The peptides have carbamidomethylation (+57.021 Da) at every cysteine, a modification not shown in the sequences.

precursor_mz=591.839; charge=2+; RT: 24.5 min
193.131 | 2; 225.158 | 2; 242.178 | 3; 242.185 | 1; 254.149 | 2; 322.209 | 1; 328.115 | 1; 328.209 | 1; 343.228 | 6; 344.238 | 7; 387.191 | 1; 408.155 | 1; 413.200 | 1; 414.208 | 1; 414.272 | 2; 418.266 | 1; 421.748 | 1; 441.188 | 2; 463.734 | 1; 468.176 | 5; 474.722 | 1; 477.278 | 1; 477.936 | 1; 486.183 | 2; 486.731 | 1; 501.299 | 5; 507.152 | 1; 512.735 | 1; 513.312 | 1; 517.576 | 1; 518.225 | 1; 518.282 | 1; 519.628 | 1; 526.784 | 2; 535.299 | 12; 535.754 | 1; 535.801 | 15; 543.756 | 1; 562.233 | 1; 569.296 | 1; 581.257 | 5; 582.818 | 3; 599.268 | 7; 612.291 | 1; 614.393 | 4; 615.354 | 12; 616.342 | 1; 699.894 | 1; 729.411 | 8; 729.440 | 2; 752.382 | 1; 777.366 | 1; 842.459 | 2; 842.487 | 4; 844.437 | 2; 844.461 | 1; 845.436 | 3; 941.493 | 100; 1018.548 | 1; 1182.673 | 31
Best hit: IKPDDISAPVK
How sure: 99%
Protein: TonB-dependent receptor (CCNA_02910, A0A0H3CBS1)
Taxon: Caulobacter vibrioides
Specificity: one end was not made by the enzyme
Fragment annotation: b2-17 225.158, b2 242.185, b3-17 322.209, internal-PDD 328.115, y3 343.228, y8-17^2+ 414.208, y4 414.272, y5 501.299, y10-17^2+ 526.784, y10^2+ 535.299, y10^2+ M+1 535.801, b5 569.296, internal-PDDISA 599.268, y6 614.393, y7 729.411, b7-17 752.382, y8 844.437, y9 941.493, b10-18 1018.548, p 1182.673

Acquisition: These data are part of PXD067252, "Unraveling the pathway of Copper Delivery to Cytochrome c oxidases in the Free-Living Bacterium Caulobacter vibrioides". The biological material was derived from Caulobacter vibrioides NA1000. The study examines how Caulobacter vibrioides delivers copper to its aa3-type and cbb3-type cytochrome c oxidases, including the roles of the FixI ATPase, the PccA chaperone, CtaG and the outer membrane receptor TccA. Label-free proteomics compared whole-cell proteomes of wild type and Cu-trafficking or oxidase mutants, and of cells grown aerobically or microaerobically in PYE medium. The sample: strain: NA1000; material: whole cells. Peptides were generated by digestion with trypsin. Data acquired on timsTOF Pro.